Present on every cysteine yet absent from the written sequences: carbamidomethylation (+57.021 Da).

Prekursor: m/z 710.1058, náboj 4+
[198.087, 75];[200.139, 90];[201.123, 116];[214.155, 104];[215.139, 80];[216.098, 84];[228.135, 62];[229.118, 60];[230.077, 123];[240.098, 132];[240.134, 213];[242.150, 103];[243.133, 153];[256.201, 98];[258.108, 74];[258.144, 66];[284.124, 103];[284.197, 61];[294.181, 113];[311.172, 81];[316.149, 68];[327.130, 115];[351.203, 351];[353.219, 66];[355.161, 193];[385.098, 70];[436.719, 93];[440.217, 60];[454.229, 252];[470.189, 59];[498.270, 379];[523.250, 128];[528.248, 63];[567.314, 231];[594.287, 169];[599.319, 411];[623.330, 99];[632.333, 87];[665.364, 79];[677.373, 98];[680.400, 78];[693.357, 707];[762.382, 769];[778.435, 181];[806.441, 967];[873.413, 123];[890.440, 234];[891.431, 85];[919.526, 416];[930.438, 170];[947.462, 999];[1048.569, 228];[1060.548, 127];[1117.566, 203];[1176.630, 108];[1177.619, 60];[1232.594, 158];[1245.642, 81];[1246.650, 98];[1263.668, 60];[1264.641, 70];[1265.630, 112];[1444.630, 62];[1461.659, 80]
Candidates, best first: {"[Gln->pyro-Glu]-QKPGEAVILEQSIDNDGLGQYTFGFK": "high"}
PTMs: cyclisation to pyroglutamate on the N-terminus; Molecular formula: C128H193N31O42; Theoretical neutral mass: 2836.3919 Da; Error: +0.8 ppm; Share of listed intensity explained: 85%; Cleavages seen: 20 of 25; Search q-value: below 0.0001; Precursor neutral mass: 2836.394 Da
Fragment matches: internal QS-H2O (198.087); internal SI (201.123); internal LE-CO (215.139); internal QS (216.098); internal GLG (228.135); internal ID (229.118); internal DN (230.077); internal EQ-H2O (240.098); b2 (240.134); internal LE (243.133); internal EQ (258.108); internal PGE (284.124); internal AVI (284.197); y2 (294.181); internal SID (316.149); y3 (351.203); internal PGEA (355.161); y7-H2O(2+) (436.719); internal PGEAV (454.229); y4 (498.270); b5 (523.250); internal PGEAVI (567.314); b6 (594.287); y5 (599.319); b12-H2O(2+) (623.330); b12(2+) (632.333); a7 (665.364); b7 (693.357); y6 (762.382); b8 (806.441); y7-NH3 (873.413); y7 (890.440); b9 (919.526); y8-NH3 (930.438); y8 (947.462); b10 (1048.569); y9 (1060.548); y10 (1117.566); b11 (1176.630); y11 (1232.594); b12-H2O (1245.642); b12-H2O isotope (1246.650); b12 (1263.668); y13-NH3 (1444.630); y13 (1461.659)

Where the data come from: Proteins were proteolysed with trypsin. Recorded on Q Exactive HF.